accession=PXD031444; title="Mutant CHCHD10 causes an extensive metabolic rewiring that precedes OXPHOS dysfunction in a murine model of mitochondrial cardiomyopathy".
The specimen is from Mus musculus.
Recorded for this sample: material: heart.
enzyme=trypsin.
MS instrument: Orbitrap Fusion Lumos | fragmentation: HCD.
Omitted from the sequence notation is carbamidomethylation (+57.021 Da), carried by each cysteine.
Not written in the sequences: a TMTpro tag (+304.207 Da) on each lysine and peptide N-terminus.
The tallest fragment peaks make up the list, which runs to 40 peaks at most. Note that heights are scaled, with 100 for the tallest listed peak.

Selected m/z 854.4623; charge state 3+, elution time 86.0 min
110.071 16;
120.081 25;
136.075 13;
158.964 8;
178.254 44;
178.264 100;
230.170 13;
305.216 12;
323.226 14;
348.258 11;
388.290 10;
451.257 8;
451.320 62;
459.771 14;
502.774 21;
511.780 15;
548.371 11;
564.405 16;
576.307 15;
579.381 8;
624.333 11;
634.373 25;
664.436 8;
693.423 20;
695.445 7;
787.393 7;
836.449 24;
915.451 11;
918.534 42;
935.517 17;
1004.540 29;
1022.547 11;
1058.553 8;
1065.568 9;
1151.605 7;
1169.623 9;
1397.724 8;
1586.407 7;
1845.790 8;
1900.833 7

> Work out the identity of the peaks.
120.081 F immonium; 305.216 tag ion; 451.257 y5-NH3(2+); 451.320 y1; 459.771 y5(2+); 579.381 y2; 634.373 b3; 693.423 y3; 836.449 b4; 918.534 y5; 935.517 b5; 1004.540 b6-H2O; 1022.547 b6; 1065.568 y6; 1151.605 b7-H2O; 1169.623 b7; 1397.724 b9

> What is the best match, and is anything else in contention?
TIDW(+15.99)VSFVEVM(+15.99)PQNQK
Match probability: 0.90

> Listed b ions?
b3, b4, b5, b6, b7 and b9.

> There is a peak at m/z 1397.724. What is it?
The peak at m/z 1397.724 is the ion b9, which here means the first 9 residues (TIDWVSFVE), charge 1+.